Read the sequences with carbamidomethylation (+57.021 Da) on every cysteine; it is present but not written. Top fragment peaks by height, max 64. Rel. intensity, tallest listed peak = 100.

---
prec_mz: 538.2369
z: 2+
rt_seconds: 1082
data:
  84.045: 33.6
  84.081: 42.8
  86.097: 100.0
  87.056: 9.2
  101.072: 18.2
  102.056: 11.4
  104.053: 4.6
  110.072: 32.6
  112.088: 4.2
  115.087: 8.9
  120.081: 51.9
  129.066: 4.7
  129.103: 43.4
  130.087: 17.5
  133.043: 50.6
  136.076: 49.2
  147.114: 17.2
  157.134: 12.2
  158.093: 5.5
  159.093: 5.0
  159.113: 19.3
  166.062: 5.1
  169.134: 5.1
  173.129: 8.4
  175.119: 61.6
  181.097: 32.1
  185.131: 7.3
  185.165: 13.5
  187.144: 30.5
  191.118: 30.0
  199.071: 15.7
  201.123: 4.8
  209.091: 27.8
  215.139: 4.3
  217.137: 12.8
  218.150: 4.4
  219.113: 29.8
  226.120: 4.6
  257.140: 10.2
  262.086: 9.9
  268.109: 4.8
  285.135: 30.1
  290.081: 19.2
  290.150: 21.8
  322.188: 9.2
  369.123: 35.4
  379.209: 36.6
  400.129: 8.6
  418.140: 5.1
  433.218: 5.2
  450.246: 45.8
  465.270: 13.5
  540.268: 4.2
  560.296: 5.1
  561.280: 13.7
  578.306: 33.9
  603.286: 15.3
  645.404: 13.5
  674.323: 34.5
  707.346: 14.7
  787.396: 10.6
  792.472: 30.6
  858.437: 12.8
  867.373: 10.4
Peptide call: [-17.0265]-QPCEQAGFR
Conf.: 0.99
PTMs: cyclisation to pyroglutamate on the N-terminus | Calculated mass: 1074.4553 Da | Precursor mass error: +3.7 ppm | Matched intensity: 40% | Bonds covered: 7 of 8 | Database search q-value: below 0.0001 | Protein match: Ectonucleoside triphosphate diphosphohydrolase 3 (Entpd3, Q8BFW6) | Protein positions: 8-16 | Species: Mus musculus | Neutral mass: 1074.459 Da | Order not fixed by the main ion series: Q1-P2
Assigned peaks: a1+ at 84.045 | imm(Q) at 101.072 | imm(E) at 102.056 | imm(R-NH3) at 112.088 | imm(F) at 120.081 | imm(C(cam)) at 133.043 | y1-NH3+ at 158.093 | y1+ at 175.119 | a2+ at 181.097 | b2+ at 209.091 | y2+ at 322.188 | b3+ at 369.123 | y3+ at 379.209 | internal CEQ-H2O at 400.129 | internal CEQ at 418.140 | y4-NH3+ at 433.218 | y4+ at 450.246 | y5-NH3+ at 561.280 | y5+ at 578.306 | y6+ at 707.346 | y7+ at 867.373

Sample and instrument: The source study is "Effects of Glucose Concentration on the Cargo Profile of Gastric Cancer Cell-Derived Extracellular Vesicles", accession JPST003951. Sample source (organism): Mus musculus. Recorded for this sample: strain: GAN-KP gastric cancer cells; material: extracellular vesicles from conditioned medium. Digestion of the proteins employed trypsin. Instrument used: Q Exactive.